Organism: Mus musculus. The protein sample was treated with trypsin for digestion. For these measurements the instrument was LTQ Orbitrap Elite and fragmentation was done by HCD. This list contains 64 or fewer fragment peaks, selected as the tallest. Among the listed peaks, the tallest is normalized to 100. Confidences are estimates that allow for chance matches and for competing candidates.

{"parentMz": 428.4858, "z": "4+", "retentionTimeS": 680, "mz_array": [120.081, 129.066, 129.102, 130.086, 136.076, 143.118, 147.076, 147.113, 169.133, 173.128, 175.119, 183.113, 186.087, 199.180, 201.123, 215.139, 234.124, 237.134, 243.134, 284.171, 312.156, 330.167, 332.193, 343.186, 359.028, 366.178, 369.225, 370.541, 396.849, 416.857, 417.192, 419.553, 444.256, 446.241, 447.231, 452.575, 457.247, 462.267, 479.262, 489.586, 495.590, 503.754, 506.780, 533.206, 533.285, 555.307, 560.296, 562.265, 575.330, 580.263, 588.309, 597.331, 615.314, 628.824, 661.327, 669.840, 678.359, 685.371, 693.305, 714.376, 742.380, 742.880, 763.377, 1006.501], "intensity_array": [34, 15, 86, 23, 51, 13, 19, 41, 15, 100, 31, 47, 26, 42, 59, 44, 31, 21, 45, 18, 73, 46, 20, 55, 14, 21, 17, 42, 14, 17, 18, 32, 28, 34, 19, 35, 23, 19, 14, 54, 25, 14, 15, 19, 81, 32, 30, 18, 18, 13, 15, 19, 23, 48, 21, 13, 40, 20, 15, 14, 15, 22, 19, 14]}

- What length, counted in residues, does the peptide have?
  15 amino acid residues.

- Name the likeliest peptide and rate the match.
  ILEVHIDKGMKDGQK
Est. probability: 95%

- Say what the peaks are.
  129.102  y1-18
130.086  y1-17
147.113  y1
199.180  a2
332.193  y3
366.178  EVH internal
419.553  y11^3+
446.241  y8^2+
452.575  y12^3+
479.262  LEVH internal
495.590  y13^3+
503.754  y9^2+
533.285  y14^3+
560.296  y10^2+
628.824  y11^2+
669.840  y12-17^2+
678.359  y12^2+
742.880  y13^2+
763.377  y7
1006.501  y9

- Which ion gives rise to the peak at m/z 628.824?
  The signal at m/z 628.824 is annotated y11^2+: the last 11 residues (HIDKGMKDGQK), charge 2+.

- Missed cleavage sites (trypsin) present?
  Cleavage was missed after K8 and K11, for a total of 2.